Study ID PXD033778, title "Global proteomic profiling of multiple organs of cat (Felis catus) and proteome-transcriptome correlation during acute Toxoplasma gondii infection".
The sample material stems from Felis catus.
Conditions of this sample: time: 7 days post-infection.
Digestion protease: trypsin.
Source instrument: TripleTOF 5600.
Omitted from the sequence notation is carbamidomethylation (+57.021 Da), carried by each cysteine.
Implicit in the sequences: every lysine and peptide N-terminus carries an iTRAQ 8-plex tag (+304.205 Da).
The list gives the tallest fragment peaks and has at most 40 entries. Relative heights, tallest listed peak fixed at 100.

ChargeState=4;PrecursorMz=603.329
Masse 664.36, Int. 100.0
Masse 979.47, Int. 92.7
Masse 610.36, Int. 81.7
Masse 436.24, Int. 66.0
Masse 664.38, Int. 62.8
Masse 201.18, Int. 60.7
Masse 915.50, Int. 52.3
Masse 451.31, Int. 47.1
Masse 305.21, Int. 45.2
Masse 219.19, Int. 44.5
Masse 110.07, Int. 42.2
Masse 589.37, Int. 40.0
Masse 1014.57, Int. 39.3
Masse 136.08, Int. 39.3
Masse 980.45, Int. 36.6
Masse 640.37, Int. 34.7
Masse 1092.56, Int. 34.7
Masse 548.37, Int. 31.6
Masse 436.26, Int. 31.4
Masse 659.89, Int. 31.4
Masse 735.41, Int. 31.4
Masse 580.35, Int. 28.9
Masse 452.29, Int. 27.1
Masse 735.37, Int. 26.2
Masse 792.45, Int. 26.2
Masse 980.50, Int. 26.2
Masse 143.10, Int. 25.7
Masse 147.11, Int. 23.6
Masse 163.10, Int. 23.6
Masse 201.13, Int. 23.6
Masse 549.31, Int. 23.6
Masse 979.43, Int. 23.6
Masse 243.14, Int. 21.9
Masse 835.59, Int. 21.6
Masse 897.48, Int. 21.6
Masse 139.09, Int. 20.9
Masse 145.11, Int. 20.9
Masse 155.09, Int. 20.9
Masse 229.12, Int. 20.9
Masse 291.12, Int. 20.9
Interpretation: MLDAEDIVGTLRPDEK
Assignment confidence: 99%
Mods: only the fixed ones
Monoisotopic mass: 2409.3035 Da
Matched intensity: 36%
Bond coverage: 9 of 15
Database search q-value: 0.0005
Protein: Actinin alpha 4 (ACTN4, A0ABI8A962)
Location: 353-368
Species: Felis catus
Stretches of unproven order: L2-D3, E5-D6, G9-R12, P13-D14
Fragment matches:
  436.26 b1
  451.31 y1
  580.35 y2
  610.36 y8 2+
  659.89 y9 2+
  664.36 b3
  735.41 b4
  792.45 y4
  979.47 b6
  980.50 b15 2+
  1092.56 b7